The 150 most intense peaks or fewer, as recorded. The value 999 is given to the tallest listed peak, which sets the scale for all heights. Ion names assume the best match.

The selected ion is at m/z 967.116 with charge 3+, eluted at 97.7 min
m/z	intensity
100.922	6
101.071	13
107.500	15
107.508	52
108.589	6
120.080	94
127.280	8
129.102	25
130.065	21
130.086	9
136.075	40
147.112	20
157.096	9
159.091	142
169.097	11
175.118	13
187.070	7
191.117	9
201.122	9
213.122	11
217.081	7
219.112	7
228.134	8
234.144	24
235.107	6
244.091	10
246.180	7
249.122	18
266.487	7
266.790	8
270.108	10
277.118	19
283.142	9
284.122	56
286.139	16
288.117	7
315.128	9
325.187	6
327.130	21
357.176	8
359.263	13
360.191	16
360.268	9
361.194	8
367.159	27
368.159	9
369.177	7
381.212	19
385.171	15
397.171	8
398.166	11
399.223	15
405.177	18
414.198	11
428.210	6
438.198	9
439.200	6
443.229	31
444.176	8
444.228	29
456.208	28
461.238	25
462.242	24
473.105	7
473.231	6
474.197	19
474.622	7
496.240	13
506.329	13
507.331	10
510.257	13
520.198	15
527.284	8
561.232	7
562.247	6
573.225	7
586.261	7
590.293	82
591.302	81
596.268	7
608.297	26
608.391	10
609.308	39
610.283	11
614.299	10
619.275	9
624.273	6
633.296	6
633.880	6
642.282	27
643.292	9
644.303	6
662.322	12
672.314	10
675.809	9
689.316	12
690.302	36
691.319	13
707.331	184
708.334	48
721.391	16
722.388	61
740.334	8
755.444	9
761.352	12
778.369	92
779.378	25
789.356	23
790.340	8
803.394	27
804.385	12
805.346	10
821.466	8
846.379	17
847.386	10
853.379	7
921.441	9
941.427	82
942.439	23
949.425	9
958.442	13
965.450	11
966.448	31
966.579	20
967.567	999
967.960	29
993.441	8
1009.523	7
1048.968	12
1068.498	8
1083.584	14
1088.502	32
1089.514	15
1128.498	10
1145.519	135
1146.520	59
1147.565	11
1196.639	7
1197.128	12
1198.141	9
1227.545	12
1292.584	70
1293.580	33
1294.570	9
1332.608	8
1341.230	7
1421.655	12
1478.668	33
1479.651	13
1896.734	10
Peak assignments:
101.071 imm Q
120.080 imm F
129.102 y1-H2O
130.086 y1-NH3
136.075 imm Y
147.112 y1
159.091 imm W
169.097 PA internal
187.070 DA internal
217.081 DT internal
234.144 y2
235.107 YA internal
244.091 QD internal
249.122 a2
270.108 ADT-H2O internal
277.118 b2
284.122 PAD internal
286.139 DAV internal
288.117 ADT internal
315.128 QDA internal
327.130 PND internal
368.159 GFY internal
381.212 y3
385.171 PADT internal
398.166 APND internal
399.223 DAVL internal
405.177 b3
414.198 QDAV internal
456.208 PADTA internal
474.197 DTAW internal
496.240 y4
520.198 b4
561.232 PNDFS internal
573.225 b5-H2O
610.283 y5
642.282 PADTAW internal
689.316 y6-H2O
690.302 b6
707.331 y6
708.334 y6 isotope
761.352 y7-NH3
778.369 y7
779.378 y7 isotope
803.394 b7
941.427 y8
949.425 b8-NH3
958.442 y17-H2O^2+
1048.968 y18^2+
1088.502 y9
1089.514 y9 isotope
1128.498 y10-NH3
1145.519 y10
1146.520 y10 isotope
1292.584 y11
1293.580 y11 isotope
1332.608 b12-H2O
1421.655 b13
1478.668 y12
Shortlist: {"FEQDAVLYPADTAWFGFYAPNDFSK": "almost certain"}
PTMs: none
Elemental formula: C139H183N29O40
Monoisotopic mass: 2898.3177 Da
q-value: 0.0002
Protein's organism: Marchantia polymorpha
Residues the ladder does not order: F1-E2, A5-V6, Y8-A13

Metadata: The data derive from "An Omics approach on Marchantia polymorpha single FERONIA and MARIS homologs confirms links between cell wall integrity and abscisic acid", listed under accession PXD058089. The sample was obtained from Marchantia polymorpha. The sample: run type: fraction series; material: thallus with rhizoids; pooled conditions: Tak-1, Tak-2, Mpfer-1, Mpmri-1; extract: strong cation exchange fractionation; fraction: SCX fraction 7. Proteolytic enzyme: trypsin. These are HCD spectra acquired on Q Exactive Plus.